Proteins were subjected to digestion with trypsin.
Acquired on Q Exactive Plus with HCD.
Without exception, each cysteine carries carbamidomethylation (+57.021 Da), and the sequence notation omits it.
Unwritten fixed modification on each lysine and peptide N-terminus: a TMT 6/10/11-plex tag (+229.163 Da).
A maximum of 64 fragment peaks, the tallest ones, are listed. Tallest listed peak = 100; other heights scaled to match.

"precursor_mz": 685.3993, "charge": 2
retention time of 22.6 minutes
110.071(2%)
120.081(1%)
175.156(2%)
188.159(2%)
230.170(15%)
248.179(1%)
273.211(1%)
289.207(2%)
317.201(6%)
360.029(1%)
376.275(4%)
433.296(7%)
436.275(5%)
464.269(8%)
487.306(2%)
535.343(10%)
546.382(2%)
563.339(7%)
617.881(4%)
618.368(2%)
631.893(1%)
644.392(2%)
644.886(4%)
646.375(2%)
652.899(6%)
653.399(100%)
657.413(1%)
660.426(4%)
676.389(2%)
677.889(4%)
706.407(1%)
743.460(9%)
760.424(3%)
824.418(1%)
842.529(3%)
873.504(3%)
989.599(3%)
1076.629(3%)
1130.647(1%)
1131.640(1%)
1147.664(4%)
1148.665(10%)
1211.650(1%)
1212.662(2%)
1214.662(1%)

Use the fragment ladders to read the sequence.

Precursor record: m/z 685.3993 | charge 2+ | neutral mass 1368.784 Da.

y ions in order from the C-terminus, measured from water plus a proton (19.018):
y1 376.275: +357.257 = K(+229.16)
y2 433.296: +57.021 = G
y3 546.382: +113.086 = L/I
y4 660.426: +114.044 = N
End of the y ladder to MH+: 709.37 = a gap, left open

The b ladder begins at 1.007 (a proton) and is read from the N-terminus:
b1 317.201: +316.194 = S with the terminal +229.16
b2 464.269: +147.068 = F
b3 563.339: +99.070 = V
b5 824.418: +261.079 = a gap that fits C(+57.02) + T, or M(+15.99) + N (order open)
From the last b ion to the whole peptide (MH+ - H2O): 527.36 = a gap, left open

b 563.339 plus y 660.426 differs from the neutral mass plus two protons by 147.03 = M(+15.99)

With a calculated mass of 1368.784 Da, SFVM(+15.99)NLGK is the matched peptide. Telling L from I takes more than these masses.

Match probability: 99%
Peaks accounted for:
mz,ion
120.081,immonium F
230.170,cleaved tag
289.207,a1
317.201,b1
376.275,y1
433.296,y2
436.275,a2
464.269,b2
535.343,a3
546.382,y3
563.339,b3
646.375,b4-CH4SO
653.399,p-CH4SO^2
660.426,y4
676.389,p-H2O^2
743.460,y5-CH4SO
824.418,b5
842.529,y6-CH4SO
873.504,b6-CH4SO
989.599,y7-CH4SO